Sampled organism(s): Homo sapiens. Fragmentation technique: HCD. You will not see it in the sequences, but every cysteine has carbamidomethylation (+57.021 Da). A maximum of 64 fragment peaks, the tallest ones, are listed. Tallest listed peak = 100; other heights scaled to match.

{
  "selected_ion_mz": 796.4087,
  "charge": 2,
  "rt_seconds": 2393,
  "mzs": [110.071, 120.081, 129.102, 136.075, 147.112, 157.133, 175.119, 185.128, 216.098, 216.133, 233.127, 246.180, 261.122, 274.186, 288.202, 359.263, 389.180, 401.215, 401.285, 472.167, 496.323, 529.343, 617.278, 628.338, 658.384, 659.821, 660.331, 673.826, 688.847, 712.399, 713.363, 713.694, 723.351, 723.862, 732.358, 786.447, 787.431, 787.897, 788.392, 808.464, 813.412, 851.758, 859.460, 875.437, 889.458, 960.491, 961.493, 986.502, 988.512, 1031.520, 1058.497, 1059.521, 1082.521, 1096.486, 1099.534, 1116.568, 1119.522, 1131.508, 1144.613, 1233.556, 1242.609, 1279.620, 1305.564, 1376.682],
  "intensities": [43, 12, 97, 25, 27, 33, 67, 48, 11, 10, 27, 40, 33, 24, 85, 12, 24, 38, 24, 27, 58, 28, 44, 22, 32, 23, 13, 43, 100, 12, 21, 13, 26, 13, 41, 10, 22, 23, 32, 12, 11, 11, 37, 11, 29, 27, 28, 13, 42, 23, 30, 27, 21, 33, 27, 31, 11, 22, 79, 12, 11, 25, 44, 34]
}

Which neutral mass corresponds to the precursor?
Applying (m/z − 1.00728) × 2 yields 1590.803 Da.

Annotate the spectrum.
y1 147.112, y2 246.180, y3 359.263, y4 496.323, y6 712.399, y7 859.460, y8 988.512, y9 1116.568, y10 1279.620, y11 1376.682, y11^2 688.847, y12^2 732.358, b2 216.133, b9 1096.486, b10 1233.556, b10^2 617.278, b11^2 673.826, b12^2 723.351, y1-H2O 129.102, y9-NH3 1099.534, y12-NH3^2 723.862, parent-NH3^2 787.897, int(PYQ) 389.180, Imm-H 110.071, Imm-F 120.081, Imm-Y 136.075, parent-NH3^2 iso1 788.392

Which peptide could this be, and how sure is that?
KSPYQEFTDHLVK - very high, 99%

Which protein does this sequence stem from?
Small ribosomal subunit protein uS5 (RPS2, P15880), residues 263 to 275.

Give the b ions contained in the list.
b2, b9, b10, b11 and b12.

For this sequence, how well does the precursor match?
Expected m/z 796.4094; deviation -0.9 ppm.

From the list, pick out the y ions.
y1, y2, y3, y4, y6, y7, y8, y9, y10, y11 and y12.